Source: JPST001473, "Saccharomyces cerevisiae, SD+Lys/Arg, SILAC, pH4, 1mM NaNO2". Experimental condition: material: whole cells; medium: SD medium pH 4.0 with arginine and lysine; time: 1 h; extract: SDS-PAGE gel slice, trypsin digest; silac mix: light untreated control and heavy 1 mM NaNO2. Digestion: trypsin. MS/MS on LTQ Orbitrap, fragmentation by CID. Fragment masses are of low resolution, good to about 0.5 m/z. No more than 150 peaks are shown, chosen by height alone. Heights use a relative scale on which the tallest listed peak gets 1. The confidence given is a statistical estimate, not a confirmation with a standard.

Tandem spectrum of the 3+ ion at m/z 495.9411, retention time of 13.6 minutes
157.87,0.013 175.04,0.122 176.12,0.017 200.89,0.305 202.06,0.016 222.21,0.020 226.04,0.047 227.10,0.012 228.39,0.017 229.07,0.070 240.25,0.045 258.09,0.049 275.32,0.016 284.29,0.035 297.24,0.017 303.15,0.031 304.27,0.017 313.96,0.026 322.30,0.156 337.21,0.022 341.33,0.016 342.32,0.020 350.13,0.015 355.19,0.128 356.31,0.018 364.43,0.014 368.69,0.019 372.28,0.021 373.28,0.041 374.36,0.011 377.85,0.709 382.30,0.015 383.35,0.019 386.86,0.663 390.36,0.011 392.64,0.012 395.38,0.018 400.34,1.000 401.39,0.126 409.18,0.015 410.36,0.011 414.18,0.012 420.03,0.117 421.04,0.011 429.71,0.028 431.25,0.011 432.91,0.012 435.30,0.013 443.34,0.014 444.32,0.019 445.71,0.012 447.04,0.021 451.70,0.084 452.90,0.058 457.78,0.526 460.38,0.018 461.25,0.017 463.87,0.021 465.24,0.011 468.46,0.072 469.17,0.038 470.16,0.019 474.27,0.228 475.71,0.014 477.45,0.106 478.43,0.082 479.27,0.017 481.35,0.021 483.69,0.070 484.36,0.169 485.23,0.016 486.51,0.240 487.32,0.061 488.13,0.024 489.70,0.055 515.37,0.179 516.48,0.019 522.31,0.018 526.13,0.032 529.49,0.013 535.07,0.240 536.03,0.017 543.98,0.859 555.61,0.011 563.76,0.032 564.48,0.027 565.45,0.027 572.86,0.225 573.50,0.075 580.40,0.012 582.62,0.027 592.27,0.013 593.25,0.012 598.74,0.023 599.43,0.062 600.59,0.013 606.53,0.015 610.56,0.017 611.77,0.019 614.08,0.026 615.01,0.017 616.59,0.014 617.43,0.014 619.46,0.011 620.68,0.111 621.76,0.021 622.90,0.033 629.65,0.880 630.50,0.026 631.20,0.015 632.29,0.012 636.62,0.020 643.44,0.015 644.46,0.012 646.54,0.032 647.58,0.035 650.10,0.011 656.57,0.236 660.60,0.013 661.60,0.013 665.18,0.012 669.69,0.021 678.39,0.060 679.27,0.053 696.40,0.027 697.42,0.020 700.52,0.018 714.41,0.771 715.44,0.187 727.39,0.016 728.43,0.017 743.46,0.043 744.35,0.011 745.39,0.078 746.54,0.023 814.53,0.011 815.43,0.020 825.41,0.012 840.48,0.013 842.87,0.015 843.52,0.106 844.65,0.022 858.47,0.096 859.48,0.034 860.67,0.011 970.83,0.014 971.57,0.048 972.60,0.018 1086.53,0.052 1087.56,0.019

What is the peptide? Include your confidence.
1. DLLTRDEKDPKR, probability 99%

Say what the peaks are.
400.34: y3+, 629.65: y10++, 543.98: b9++, 714.41: b6+, 377.85: y6-H2O++, 386.86: y6++, 457.78: y11+++, 200.89: y3++, 486.51: b8++, 535.07: b9-H2O++, 656.57: b11++, 572.86: y9++, 715.44: b6+ isotope, 515.37: y4+, 322.30: y5++, 401.39: y3+ isotope, 175.04: y1+, 420.03: y10+++, 477.45: b8-H2O++, 843.52: b7+, 599.43: b5+, 1086.53: b9+, 971.57: b8+, 696.40: b6-H2O+, 844.65: b7+ isotope, 342.32: b3+, 1087.56: b9+ isotope, 516.48: y4+ isotope, 972.60: b8+ isotope, 600.59: b5+ isotope

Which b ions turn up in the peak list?
b3, b5, b6, b7, b8, b9 and b11.

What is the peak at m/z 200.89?
m/z 200.89 is identified as y3++, representing the last 3 residues (PKR), charge 2+.